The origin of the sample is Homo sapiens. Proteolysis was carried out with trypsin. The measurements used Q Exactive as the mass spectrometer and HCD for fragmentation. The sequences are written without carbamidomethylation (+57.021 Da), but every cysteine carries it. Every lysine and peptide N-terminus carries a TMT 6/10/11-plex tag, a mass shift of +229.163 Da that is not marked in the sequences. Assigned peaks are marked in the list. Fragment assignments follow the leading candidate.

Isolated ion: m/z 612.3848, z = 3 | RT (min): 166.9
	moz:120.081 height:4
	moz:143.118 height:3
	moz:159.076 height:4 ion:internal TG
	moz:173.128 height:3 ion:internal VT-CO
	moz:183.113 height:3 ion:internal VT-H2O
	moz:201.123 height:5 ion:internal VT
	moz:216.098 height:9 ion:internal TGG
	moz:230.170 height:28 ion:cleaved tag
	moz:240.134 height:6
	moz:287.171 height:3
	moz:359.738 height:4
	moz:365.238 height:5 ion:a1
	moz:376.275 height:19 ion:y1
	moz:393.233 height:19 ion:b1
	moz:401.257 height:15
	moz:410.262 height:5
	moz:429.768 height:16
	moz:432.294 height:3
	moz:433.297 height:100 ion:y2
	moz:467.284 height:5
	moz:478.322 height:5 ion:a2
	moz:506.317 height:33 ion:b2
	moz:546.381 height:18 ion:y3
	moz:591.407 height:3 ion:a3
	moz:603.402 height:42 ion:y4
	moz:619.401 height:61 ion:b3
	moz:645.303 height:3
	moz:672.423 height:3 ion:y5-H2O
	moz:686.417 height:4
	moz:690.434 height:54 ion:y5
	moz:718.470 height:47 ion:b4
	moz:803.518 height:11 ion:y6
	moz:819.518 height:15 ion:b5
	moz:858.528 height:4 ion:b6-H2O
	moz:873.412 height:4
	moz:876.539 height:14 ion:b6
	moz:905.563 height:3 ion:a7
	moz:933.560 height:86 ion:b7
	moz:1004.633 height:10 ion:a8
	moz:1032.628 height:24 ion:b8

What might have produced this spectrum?
YILVTGGVISGIGK (0.99)

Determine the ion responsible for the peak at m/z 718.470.
Peak m/z 718.470 -> b4: the first 4 residues (YILV), charge 1+.

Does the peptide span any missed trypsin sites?
No.

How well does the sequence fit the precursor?
Using the theoretical m/z of 612.3851, one obtains an error of -0.4 ppm.